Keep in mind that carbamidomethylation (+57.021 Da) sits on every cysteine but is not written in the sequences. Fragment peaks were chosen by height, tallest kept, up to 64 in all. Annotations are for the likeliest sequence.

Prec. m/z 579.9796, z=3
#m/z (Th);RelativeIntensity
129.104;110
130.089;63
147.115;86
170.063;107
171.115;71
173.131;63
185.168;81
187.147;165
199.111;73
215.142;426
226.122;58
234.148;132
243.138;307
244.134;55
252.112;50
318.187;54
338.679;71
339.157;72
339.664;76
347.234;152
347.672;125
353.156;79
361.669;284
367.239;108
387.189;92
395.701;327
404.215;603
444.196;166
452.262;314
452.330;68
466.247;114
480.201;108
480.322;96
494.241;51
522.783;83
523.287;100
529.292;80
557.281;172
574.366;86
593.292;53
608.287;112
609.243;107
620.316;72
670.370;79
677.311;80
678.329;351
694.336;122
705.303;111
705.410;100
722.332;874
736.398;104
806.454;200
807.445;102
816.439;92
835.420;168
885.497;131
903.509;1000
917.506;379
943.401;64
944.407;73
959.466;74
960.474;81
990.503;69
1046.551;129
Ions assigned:
y1: 147.115
y2: 234.148
y3: 347.234
y5: 574.366
y6: 705.410
y7: 806.454
y8: 903.509
y8(2+): 452.262
b2: 243.138
b4: 494.241
b5: 608.287
b6: 722.332
b6(2+): 361.669
b7: 835.420
y1-H2O: 129.104
y1-NH3: 130.089
y8-H2O: 885.497
b6-NH3: 705.303
b6-NH3(2+): 353.156
a2: 215.142
a4: 466.247
a6: 694.336
internal PT-CO: 171.115
internal PT: 199.111
internal NH: 252.112
internal PTMN: 444.196
internal NHNN: 480.201
internal PTMNI: 557.281
internal PTMNIL: 670.370
Interpretation: IENHNNIPTMNILSK
Conf.: 0.99
Mods: none | Molecular formula: C74H124N22O24S | Calculated monoisotopic mass: 1736.8880 Da | Explained intensity: 57% | Measured neutral mass: 1736.917 Da

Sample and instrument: The sample: material: bacterial cells; medium: meat simulation medium; time: exponential growth phase. Digested with trypsin. Precursors were fragmented using HCD; instrument: Q Exactive HF-X.